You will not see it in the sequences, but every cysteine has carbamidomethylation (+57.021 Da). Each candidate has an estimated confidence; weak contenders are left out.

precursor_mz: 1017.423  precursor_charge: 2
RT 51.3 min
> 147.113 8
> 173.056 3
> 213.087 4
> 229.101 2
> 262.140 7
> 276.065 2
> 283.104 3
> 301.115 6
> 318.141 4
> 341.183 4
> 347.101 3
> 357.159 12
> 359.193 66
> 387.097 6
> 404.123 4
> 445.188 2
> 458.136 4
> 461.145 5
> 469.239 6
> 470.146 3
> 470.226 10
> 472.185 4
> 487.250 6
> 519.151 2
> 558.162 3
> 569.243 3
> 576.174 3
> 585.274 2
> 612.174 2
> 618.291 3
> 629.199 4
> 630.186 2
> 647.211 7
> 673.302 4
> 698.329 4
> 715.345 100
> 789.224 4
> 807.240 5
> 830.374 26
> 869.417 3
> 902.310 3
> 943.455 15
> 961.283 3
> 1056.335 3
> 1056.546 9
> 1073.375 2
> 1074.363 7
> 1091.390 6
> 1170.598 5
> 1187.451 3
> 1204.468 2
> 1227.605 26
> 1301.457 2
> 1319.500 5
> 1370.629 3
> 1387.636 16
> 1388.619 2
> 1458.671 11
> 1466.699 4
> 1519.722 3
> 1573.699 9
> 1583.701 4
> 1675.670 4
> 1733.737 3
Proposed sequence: GDQCDACGNLLDPMQPDK (high, 99%)
Formula: C80H128N24O32S3
Cleavages seen: 15 of 17
Protein match: methionine--tRNA ligase (SMACR_05195, A0A8S8ZUZ7)
Residues: 168-185
Neutral mass: 2032.831 Da
Stretches of unproven order: G1-D2, G8-N9
Fragment assignments:
* 715.345 = y6
* 359.193 = y3
* 1227.605 = y11
* 830.374 = y7
* 1387.636 = y12
* 943.455 = y8
* 357.159 = internal-PMQ
* 1458.671 = y13
* 470.226 = y4-NH3
* 1573.699 = y14
* 1056.546 = y9
* 147.113 = y1
* 1074.363 = b10-NH3
* 262.140 = y2
* 647.211 = b6
* 301.115 = b3
* 469.239 = y4-H2O
* 487.250 = y4
* 1091.390 = b10
* 807.240 = b7
* 1319.500 = b12
* 461.145 = b4
* 404.123 = internal-DQC
* 629.199 = b6-H2O
* 789.224 = b7-H2O
* 341.183 = y3-H2O
* 472.185 = internal-DPMQ
* 213.087 = internal-DP
* 1187.451 = b11-NH3
* 618.291 = y5
* 173.056 = b2
* 961.283 = b9-NH3
* 1733.737 = y15
* 576.174 = b5
* 569.243 = internal-PMQPD
* 347.101 = internal-CDA
* 558.162 = b5-H2O
* 283.104 = b3-H2O
* 1073.375 = b10-H2O
* 276.065 = internal-CD
* 519.151 = internal-DQCD
* 1204.468 = b11
* 229.101 = internal-PM
* 445.188 = internal-CGNL
* 630.186 = b6-NH3

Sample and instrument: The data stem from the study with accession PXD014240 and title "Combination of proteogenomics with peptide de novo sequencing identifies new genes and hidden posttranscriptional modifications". In terms of species, the sample is from Sordaria macrospora. Sample conditions: strain: R19027 (wild type); genotype: wild type; genome: PRJNA391581; material: mycelium; time: 7 days; medium: BMM liquid medium; method: trypsin digestion, pH 8. The digestion used trypsin.